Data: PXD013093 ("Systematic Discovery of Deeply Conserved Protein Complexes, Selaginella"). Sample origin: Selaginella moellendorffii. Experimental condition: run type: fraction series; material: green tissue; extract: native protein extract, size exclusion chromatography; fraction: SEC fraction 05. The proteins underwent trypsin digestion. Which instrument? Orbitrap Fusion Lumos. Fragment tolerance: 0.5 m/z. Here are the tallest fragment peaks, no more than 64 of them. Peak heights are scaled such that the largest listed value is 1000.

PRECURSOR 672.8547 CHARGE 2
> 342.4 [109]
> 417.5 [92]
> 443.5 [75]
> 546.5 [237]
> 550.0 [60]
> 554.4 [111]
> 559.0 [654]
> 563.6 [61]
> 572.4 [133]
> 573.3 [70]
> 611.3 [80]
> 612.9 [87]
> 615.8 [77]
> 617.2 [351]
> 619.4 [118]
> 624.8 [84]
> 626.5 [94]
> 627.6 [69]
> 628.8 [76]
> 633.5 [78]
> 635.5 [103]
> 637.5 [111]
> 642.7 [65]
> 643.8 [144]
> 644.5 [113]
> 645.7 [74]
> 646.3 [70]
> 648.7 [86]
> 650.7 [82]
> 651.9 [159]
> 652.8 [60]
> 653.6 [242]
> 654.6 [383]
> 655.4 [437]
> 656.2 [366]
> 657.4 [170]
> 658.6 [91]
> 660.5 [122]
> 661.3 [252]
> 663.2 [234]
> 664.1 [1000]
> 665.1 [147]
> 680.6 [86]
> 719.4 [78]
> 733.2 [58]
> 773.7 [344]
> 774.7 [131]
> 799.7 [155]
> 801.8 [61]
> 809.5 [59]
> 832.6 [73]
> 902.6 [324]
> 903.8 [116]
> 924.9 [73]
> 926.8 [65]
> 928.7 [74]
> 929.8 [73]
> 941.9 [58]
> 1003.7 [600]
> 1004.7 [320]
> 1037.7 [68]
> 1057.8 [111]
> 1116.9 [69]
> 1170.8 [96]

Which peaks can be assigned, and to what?
y3 417.5
y4 546.5
y6 773.7
y7 902.6
y8 1003.7
y9²⁺ 559.0
b3 342.4
b4 443.5
b5 572.4
b7 799.7
b8 928.7
b9 1057.8
b10 1170.8
b5-H2O 554.4
b6-H2O 653.6
precursor-H2O²⁺ 664.1
y6 M+1 774.7
y7 M+1 903.8
y8 M+1 1004.7

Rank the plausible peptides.
DLLTEVQEELR (confidence 99%)

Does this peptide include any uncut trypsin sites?
No, none.